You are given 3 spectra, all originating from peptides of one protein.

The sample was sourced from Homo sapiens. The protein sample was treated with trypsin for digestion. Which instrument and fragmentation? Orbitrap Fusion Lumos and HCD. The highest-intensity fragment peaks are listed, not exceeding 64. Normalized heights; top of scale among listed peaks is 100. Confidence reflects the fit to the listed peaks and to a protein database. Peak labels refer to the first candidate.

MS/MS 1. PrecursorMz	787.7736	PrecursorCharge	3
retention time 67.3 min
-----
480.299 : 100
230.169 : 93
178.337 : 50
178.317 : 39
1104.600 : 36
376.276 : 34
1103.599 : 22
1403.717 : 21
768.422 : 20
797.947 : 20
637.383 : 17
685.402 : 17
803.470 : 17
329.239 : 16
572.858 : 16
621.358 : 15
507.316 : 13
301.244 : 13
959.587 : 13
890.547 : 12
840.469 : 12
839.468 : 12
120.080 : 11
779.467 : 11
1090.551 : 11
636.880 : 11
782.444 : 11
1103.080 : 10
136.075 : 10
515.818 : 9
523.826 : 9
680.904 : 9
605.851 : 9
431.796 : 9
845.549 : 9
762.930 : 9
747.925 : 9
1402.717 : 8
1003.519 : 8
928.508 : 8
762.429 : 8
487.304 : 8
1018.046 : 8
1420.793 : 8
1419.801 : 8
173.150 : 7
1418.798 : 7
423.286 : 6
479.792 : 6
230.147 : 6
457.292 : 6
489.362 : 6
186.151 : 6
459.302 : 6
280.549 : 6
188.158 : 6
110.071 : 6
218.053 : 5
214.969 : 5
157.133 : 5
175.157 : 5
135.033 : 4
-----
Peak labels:
376.276  y(1) +K[TMT6plex]
507.316  y(2) +M
621.358  y(3) +N
768.422  y(4) +F
839.468  y(5) +A
1402.717  y(10)
329.239  b(1) +[TMT6plex]-V
487.304  b(3) +SA
959.587  b(5) +K[TMT6plex]N[Deamidated]
480.299  b(5)++
515.818  b(6)++ +A
636.880  b(8)++ +LE
301.244  a(1)
120.080  immonium F
136.075  immonium Y
230.169  intact tag
840.469  y(5) isotope
Potential peptides:
1. [TMT6plex]-VSAK[TMT6plex]N[Deamidated]ALESYAFNMK[TMT6plex] [95%]

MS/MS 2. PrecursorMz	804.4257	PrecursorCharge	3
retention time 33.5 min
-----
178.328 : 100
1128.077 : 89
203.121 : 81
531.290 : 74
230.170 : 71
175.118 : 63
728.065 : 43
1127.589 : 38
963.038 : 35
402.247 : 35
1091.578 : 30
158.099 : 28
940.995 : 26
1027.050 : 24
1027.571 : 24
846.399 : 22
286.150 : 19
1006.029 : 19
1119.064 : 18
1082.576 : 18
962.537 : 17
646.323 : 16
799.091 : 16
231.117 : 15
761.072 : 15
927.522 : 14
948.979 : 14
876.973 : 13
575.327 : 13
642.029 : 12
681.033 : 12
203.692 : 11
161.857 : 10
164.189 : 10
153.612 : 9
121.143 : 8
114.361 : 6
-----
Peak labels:
175.118  y(1) +R
402.247  y(3) +VQ
531.290  y(4) +E
646.323  y(5) +D
846.399  y(7) +AE
962.537  y(12)++
1027.050  y(13)++ +E
231.117  b(2) +MV
940.995  b(12)++
1119.064  b(15)++ +EVQ
286.150  y(2)-NH3
1082.576  y(14)-NH3++
203.121  a(2)
230.170  intact tag
963.038  y(12)++ isotope
Potential peptides:
1. MVQEAEK[TMT6plex]YK[TMT6plex]AEDEVQR [99%]

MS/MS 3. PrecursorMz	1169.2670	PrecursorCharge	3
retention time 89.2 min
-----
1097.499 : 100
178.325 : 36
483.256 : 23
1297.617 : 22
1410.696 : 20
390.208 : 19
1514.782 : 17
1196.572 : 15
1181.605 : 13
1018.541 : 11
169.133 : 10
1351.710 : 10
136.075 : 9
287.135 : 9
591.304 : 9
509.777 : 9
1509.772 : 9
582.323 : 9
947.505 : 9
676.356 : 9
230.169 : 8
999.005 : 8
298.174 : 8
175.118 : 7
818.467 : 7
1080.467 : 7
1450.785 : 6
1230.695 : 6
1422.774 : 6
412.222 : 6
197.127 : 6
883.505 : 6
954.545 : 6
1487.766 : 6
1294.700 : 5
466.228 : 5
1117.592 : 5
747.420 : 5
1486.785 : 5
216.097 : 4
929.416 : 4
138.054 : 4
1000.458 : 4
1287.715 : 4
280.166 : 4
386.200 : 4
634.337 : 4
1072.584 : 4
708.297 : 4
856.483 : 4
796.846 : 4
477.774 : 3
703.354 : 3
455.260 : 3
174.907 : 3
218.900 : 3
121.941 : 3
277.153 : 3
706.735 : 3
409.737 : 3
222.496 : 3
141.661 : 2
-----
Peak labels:
175.118  y(1) +R
390.208  y(3) +SQ
929.416  y(7)
1000.458  y(8) +A
1097.499  y(9) +P
1196.572  y(10) +V
1297.617  y(11) +T
1410.696  y(12) +I
1509.772  y(13) +V
634.337  b(3) +M[Oxidation]K[TMT6plex]E
747.420  b(4) +I
818.467  b(5) +A
409.737  b(5)++
947.505  b(6) +E
1018.541  b(7) +A
509.777  b(7)++
1181.605  b(8) +Y
591.304  b(8)++
1294.700  b(9) +L
1351.710  b(10) +G
676.356  b(10)++
1514.782  b(11) +Y
999.005  b(16)++
1080.467  y(9)-NH3
883.505  b(6)-CH4SO
954.545  b(7)-CH4SO
1230.695  b(9)-CH4SO
1287.715  b(10)-CH4SO
1486.785  a(11)
169.133  PV-CO internal
197.127  PV internal
216.097  TN internal
277.153  YL internal
280.166  PVT-H2O internal
287.135  TNA internal
298.174  PVT internal
386.200  VTNA internal
412.222  PVTN internal
483.256  PVTNA internal
582.323  PVTNAV internal
708.297  PAYFND internal
136.075  immonium Y
230.169  intact tag
Potential peptides:
1. M[Oxidation]K[TMT6plex]EIAEAYLGYPVTNAVITVPAYFNDSQR [99%]

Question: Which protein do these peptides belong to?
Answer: Heat shock 70 kDa protein 1A (HSPA1A, P0DMV8).

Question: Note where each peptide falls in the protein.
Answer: MKEIAEAYLGYPVTNAVITVPAYFNDSQR (127-155), MVQEAEKYKAEDEVQR (518-533), VSAKNALESYAFNMK (536-550).

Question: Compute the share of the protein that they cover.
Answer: 9% of the protein: 60 of 641 residues.